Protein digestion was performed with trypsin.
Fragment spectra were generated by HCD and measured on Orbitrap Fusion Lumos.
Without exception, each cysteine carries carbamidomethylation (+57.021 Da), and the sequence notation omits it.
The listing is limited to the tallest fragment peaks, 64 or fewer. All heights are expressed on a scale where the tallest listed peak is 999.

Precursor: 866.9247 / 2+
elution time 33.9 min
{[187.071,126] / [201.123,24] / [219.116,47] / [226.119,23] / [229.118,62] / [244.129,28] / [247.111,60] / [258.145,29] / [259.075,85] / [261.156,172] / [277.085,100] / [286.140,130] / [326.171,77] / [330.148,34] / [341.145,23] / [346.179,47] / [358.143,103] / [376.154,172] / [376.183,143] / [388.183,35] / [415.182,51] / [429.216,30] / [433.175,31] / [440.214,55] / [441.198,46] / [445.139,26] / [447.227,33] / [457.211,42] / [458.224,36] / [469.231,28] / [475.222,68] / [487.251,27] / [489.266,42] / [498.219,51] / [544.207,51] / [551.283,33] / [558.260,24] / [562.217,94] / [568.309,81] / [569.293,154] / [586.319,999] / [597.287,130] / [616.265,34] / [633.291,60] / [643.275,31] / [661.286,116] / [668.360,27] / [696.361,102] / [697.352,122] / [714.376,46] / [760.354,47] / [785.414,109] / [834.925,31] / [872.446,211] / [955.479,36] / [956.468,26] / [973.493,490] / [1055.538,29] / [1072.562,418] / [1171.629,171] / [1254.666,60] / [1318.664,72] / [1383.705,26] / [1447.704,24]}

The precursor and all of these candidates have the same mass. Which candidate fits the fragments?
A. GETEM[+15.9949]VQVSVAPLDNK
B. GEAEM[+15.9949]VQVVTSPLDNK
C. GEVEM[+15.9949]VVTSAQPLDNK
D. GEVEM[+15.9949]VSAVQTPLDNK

C, peptide GEVEM[+15.9949]VVTSAQPLDNK.

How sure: 99%
Ion assignments:
y5+ 586.319
y9+ 973.493
y10+ 1072.562
y8+ 872.446
y2+ 261.156
internal-VEM[+15.9949] 376.154
y11+ 1171.629
y5-NH3+ 569.293
y3+ 376.183
b6-CH4SO+ 597.287
b3+ 286.140
b2+ 187.071
y6-NH3+ 697.352
b6+ 661.286
y7+ 785.414
internal-VEM[+15.9949]-H2O 358.143
y6-H2O+ 696.361
internal-EM[+15.9949] 277.085
b5+ 562.217
internal-EM[+15.9949]-H2O 259.075
y5-H2O+ 568.309
internal-PLD 326.171
y12+ 1318.664
internal-VEM[+15.9949]V 475.222
internal-EV 229.118
y12-CH4SO+ 1254.666
a6+ 633.291
internal-M[+15.9949]V 247.111
internal-PLDN 440.214
b5-H2O+ 544.207
b4+ 415.182
b5-CH4SO+ 498.219
internal-M[+15.9949]V-CO 219.116
b7+ 760.354
internal-M[+15.9949]VV 346.179
y6+ 714.376
y4+ 489.266
y9-H2O+ 955.479
internal-TSAQ 388.183
internal-M[+15.9949]VVT 447.227
p-CH4SO++ 834.925
b6-H2O+ 643.275
y10-NH3+ 1055.538
a3+ 258.145
y2-NH3+ 244.129
y9++ 487.251
y9-NH3+ 956.468
y13-CH4SO+ 1383.705
internal-VT 201.123
y13+ 1447.704
internal-QP 226.119